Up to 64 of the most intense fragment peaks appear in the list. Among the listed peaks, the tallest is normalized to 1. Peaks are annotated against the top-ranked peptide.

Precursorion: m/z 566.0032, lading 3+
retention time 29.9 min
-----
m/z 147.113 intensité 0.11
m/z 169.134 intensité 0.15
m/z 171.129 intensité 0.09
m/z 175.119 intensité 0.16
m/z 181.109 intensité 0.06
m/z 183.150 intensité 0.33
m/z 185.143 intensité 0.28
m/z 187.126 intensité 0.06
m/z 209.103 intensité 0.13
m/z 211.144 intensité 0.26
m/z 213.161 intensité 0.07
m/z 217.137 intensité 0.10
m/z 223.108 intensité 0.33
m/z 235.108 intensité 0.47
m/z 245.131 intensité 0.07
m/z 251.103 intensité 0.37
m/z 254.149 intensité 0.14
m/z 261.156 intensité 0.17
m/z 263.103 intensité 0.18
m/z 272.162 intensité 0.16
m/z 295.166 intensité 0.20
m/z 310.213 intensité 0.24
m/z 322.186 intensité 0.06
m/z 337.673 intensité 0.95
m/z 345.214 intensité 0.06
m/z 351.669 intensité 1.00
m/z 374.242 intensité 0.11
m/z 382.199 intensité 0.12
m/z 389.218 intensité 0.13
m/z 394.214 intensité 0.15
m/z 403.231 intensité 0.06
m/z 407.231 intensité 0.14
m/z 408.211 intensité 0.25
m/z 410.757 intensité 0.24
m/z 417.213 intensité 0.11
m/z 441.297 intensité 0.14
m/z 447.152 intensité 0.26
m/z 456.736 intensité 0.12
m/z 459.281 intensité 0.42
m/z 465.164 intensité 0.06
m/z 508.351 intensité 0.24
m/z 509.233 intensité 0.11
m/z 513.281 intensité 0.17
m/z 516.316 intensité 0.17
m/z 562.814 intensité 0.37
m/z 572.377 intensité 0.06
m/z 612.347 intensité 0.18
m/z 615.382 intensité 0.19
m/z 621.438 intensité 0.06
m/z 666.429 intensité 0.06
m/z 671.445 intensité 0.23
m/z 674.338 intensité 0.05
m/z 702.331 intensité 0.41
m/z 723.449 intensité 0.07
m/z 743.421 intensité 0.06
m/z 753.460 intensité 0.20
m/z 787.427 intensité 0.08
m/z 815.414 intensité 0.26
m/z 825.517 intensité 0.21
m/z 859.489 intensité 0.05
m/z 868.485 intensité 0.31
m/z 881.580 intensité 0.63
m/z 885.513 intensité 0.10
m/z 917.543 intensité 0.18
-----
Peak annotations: 147.113 is y1+ +K; 261.156 is y2+ +N; 374.242 is y3+ +I; 572.377 is y5+ +VV; 671.445 is y6+ +V; 881.580 is y8+ +PI; 441.297 is y8++; 209.103 is b2+ +HA; 322.186 is b3+ +I; 702.331 is b6+ +QDH; 351.669 is b6++; 815.414 is b7+ +L; 408.211 is b7++; 456.736 is b8++ +P; 513.281 is b9++ +I; 562.814 is b10++ +V; 612.347 is b11++ +V; 181.109 is a2+; 674.338 is a6+; 310.213 is int PIV; 508.351 is int PIVVV
Proposed peptide: HAIQDHLPIVVVINK
How sure: 0.99
PTMs: none | Formula: C78H130N22O20 | Error: +2.7 ppm | Matched intensity: 39% | Backbone bonds with an ion: 11 of 14 | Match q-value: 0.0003

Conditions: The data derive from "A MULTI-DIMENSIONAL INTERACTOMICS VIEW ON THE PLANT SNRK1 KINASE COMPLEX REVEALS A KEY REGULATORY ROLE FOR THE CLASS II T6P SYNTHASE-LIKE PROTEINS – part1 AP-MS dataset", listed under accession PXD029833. The specimen is from Arabidopsis thaliana. Cleaved with trypsin.